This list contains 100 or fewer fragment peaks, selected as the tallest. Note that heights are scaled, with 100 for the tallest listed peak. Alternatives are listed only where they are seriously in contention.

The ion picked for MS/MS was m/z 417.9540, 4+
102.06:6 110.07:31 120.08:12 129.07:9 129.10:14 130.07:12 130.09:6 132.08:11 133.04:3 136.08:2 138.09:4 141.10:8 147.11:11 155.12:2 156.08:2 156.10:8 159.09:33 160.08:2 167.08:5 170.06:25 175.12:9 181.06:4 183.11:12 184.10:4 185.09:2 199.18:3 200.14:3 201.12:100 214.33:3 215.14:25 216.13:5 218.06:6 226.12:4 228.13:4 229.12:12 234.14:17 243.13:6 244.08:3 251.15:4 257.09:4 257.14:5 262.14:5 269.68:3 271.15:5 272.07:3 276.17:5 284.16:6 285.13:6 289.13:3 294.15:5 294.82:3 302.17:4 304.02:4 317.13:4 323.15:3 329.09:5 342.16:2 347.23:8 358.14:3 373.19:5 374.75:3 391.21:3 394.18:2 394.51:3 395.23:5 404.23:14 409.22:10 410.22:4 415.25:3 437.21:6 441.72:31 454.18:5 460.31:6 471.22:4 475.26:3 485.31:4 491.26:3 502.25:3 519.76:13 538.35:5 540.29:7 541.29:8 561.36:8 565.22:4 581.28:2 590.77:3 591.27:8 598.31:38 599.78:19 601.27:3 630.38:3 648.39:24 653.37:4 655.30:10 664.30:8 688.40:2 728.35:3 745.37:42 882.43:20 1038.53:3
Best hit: DLLEC(+57.02)GVHFGHQTR (0.99)
Mods: carbamidomethylation on C5 | Elemental formula: C71H109N23O22S | Error: +1.8 ppm | Share of listed intensity explained: 56% | Bond coverage: 12 of 13 | Protein: Small ribosomal subunit protein uS2 (rpsB, A0AAI8QG63) | Position in protein: 6-19 | Protein's organism: Helicobacter cinaedi | Neutral mass: 1667.787 Da | Residues whose order the peaks leave open: D1-L2
Peak identities:
y1: 175.12
y2: 276.17
y3: 404.23
y4: 541.29
y4^2: 271.15
y5: 598.31
y6: 745.37
y6^2: 373.19
y7: 882.43
y7^2: 441.72
y7^3: 294.82
y8^2: 491.26
y9: 1038.53
y9^2: 519.76
y10^2: 599.78
y11^2: 664.30
b2: 229.12
y4-18^2: 262.14
y5-17: 581.28
y6-17: 728.35
y10-18^2: 590.77
y10-17^2: 591.27
y11-18^2: 655.30
a2: 201.12
int(LE-28): 215.14
int(C(+57.02)G): 218.06
int(LE): 243.13
int(HF-28): 257.14
int(HF): 285.13
int(GVH): 294.15
int(C(+57.02)GV): 317.13
int(GHQ): 323.15
int(HFG): 342.16
int(C(+57.02)GVH): 454.18
imm(E): 102.06
imm(H): 110.07
imm(F): 120.08
imm(C(cam)): 133.04

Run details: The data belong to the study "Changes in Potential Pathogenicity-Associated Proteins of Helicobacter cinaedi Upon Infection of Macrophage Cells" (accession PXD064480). The origin of the sample is Helicobacter cinaedi CCUG 18818 = ATCC BAA-847. Sample conditions: strain: ATCC BAA-847. The peptides come from proteins digested with trypsin. Mass spectrometer: Q Exactive HF.